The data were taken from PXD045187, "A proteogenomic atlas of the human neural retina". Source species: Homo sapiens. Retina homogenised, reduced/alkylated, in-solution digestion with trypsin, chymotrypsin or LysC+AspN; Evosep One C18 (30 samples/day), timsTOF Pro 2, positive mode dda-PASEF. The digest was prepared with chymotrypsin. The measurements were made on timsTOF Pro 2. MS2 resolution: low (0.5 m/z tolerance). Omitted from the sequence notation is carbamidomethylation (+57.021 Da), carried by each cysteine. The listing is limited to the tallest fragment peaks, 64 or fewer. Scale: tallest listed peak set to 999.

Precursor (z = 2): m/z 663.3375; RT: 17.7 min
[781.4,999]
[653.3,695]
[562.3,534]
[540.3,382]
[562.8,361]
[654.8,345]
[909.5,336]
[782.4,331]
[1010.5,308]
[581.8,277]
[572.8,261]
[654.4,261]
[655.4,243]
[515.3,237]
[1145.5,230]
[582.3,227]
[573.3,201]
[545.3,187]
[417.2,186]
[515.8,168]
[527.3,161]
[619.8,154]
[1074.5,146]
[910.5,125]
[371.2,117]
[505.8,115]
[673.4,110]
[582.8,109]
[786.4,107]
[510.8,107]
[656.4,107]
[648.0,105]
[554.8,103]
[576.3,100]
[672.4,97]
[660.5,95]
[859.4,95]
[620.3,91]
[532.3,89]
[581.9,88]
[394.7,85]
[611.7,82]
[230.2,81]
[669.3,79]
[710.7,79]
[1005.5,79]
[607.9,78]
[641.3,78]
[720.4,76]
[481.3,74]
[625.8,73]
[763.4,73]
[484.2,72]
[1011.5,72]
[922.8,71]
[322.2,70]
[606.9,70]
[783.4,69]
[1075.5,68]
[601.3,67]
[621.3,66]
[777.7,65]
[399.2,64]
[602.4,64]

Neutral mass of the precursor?
1324.660 Da; that is (m/z − 1.00728) times 2.

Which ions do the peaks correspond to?
y4	540.3
y5 +I	653.3
y6 +Q	781.4
y7 +K	909.5
y8 +T	1010.5
y8++	505.8
y9++ +L	562.3
y10++ +D	619.8
b4	417.2
b5 +K	545.3
b6 +Q	673.4
b7 +I	786.4
b9++ +SR	515.3
b10++ +D	572.8
y6-H2O	763.4
b4-H2O	399.2
b5-H2O	527.3
y6 isotope	782.4
y7 isotope	910.5

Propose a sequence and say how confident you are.
SDLTKQISRDY
Chance of being right: 99%

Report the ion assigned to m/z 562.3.
m/z 562.3: y9++, the last 9 residues (LTKQISRDY), charge 2+.

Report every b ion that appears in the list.
b4, b5, b6, b7, b9 and b10.

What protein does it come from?
Thioredoxin-dependent peroxide reductase, mitochondrial (PRDX3, P30048), residues 162 to 172.